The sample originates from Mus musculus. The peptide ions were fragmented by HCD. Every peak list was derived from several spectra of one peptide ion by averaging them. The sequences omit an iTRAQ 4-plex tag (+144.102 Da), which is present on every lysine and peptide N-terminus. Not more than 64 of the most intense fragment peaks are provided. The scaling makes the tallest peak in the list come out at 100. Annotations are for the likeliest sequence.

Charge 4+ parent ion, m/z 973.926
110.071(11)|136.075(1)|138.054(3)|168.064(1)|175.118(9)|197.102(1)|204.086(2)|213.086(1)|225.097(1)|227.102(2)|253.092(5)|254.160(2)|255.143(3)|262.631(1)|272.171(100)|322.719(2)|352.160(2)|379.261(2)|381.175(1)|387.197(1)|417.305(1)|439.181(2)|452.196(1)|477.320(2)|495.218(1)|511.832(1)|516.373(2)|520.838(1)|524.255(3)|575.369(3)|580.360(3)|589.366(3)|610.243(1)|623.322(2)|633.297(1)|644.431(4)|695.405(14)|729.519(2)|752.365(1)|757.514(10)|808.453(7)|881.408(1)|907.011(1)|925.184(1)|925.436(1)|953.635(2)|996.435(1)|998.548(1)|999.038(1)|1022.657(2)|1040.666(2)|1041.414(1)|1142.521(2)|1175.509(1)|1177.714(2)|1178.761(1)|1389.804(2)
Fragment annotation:
mz,ion
175.118,y1 +R
272.171,y2 +P
387.197,y3 +D
524.255,y4 +H
262.631,y4++
623.322,y5 +V
752.365,y6 +E
881.408,y7 +E
996.435,y8 +D
417.305,b1 +K
516.373,b2 +V
644.431,b3 +Q
322.719,b3++
757.514,b4 +I
379.261,b4++
953.635,b6 +PV
477.320,b6++
1040.666,b7 +S
520.838,b7++
1177.714,b8 +H
589.366,b8++
1389.804,b10 +PD
695.405,b10++
808.453,b12++ +PE
254.160,y2-H2O
255.143,y2-NH3
1022.657,b7-H2O
511.832,b7-H2O++
580.360,b8-H2O++
729.519,a4
197.102,internal-SH-CO
213.086,internal-PD
225.097,internal-SH
227.102,internal-PE
253.092,internal-HD
352.160,internal-VHD
439.181,internal-PDPE
495.218,internal-EEVH
633.297,internal-PVSHPD
110.071,Imm-H
136.075,Imm-Y
Call: KVQIPVSHPDPEPVS(ph)DNEDDS(ph)YDEEVHDPR (more likely than not, 75%); alternatively KVQIPVSHPDPEPVS(ph)DNEDDSY(ph)DEEVHDPR (less likely, 20%); alternatively KVQIPVSHPDPEPVSDNEDDS(ph)Y(ph)DEEVHDPR (less likely, 5%)
Localization is not certain.
Species: Mus musculus